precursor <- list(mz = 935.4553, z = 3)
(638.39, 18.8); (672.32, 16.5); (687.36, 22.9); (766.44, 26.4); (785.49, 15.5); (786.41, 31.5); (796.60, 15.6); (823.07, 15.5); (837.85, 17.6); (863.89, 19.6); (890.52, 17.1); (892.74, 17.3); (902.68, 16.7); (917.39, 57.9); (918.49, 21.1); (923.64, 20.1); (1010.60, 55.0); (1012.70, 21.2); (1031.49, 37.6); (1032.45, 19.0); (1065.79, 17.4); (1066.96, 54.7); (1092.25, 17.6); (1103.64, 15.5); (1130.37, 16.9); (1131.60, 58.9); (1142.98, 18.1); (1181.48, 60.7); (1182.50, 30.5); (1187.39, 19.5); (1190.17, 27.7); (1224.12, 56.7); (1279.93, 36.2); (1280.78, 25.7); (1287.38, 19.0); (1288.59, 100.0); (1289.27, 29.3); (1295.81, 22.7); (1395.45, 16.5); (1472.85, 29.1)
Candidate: VEEGQEIFVEK[+8.0142]LDVNEGDTFTFDK[+8.0142]
Estimated confidence: 0.90
Competing matches: nothing close
Modified residues: a heavy SILAC label on K11 and a heavy SILAC label on K24 | Calculated mass: 2803.3411 Da | Precursor mass error: +1.1 ppm | Backbone bonds with an ion: 11 of 23 | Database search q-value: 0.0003 | Protein: Large ribosomal subunit protein bL21 (rplU, A6QHI9) | Protein positions: 14-37 | Organism: Staphylococcus aureus | Neutral mass: 2803.344 Da | Order not shown by the fragments: G4-Q5, F8-V9, K11-L12, D13-V14, N15-D18, T19-K24
Peaks accounted for:
(638.39, 18.8) unassigned; (672.32, 16.5) b6; (687.36, 22.9) unassigned; (766.44, 26.4) y6; (785.49, 15.5) b7; (786.41, 31.5) unassigned; (796.60, 15.6) unassigned; (823.07, 15.5) y14^2+; (837.85, 17.6) unassigned; (863.89, 19.6) unassigned; (890.52, 17.1) unassigned; (892.74, 17.3) unassigned; (902.68, 16.7) y23^3+; (917.39, 57.9) unassigned; (918.49, 21.1) unassigned; (923.64, 20.1) unassigned; (1010.60, 55.0) y17^2+; (1012.70, 21.2) unassigned; (1031.49, 37.6) b9; (1032.45, 19.0) b9 isotope; (1065.79, 17.4) unassigned; (1066.96, 54.7) y18^2+; (1092.25, 17.6) unassigned; (1103.64, 15.5) unassigned; (1130.37, 16.9) unassigned; (1131.60, 58.9) y19^2+; (1142.98, 18.1) unassigned; (1181.48, 60.7) y10; (1182.50, 30.5) y10 isotope; (1187.39, 19.5) unassigned; (1190.17, 27.7) unassigned; (1224.12, 56.7) y21^2+; (1279.93, 36.2) unassigned; (1280.78, 25.7) unassigned; (1287.38, 19.0) unassigned; (1288.59, 100.0) y22^2+; (1289.27, 29.3) unassigned; (1295.81, 22.7) unassigned; (1395.45, 16.5) y12; (1472.85, 29.1) unassigned

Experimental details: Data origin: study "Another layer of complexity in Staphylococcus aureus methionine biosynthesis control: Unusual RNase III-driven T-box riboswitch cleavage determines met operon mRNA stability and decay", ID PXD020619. Sample: Staphylococcus aureus subsp. aureus str. Newman. Digest: trypsin. Fragment m/z values are accurate only to about 0.5.